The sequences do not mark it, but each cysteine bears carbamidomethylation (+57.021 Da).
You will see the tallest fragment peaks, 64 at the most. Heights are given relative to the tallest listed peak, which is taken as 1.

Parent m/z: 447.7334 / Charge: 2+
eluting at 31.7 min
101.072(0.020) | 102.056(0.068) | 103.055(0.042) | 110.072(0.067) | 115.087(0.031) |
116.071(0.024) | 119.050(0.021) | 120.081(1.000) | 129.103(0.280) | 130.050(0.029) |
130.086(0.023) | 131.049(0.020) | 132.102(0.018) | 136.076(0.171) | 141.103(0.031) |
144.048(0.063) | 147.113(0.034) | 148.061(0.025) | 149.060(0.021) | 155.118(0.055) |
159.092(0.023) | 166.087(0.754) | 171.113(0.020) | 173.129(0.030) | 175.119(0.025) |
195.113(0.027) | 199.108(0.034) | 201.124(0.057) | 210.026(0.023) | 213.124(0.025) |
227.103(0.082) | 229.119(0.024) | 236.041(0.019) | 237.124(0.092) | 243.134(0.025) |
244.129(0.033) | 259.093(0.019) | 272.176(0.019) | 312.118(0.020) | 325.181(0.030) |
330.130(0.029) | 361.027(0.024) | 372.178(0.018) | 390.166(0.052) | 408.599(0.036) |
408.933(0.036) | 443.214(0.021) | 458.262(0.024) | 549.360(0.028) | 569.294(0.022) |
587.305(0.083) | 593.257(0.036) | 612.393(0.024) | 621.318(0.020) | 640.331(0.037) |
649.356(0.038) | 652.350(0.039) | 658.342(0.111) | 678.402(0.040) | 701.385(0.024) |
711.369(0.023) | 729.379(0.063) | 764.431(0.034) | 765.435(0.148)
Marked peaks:
166.09  y1
237.12  y2
458.26  b4
587.31  b5
658.34  b6
729.38  b7
199.11  b2-NH3
569.29  b5-H2O
640.33  b6-H2O
711.37  b7-H2O
701.39  a7
173.13  internal SL-CO
201.12  internal SL
243.13  internal LE
259.09  internal EE
312.12  internal EEA-H2O
330.13  internal EEA
372.18  internal LEE
443.21  internal LEEA
102.06  Imm-E
120.08  Imm-F
Interpretation: KSLEEAAF, high
Calculated mass: 893.4494 Da | Share of listed intensity explained: 58% | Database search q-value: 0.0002 | Precursor neutral mass: 893.452 Da | Residues the ladder does not order: K1-E4

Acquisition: The material is from Macrostomum lignano. Conditions of this sample: strain: DV1; material: tail tissue; extract: deglycosylated. Proteolysis was carried out with Lys-N. These are HCD spectra acquired on Q Exactive.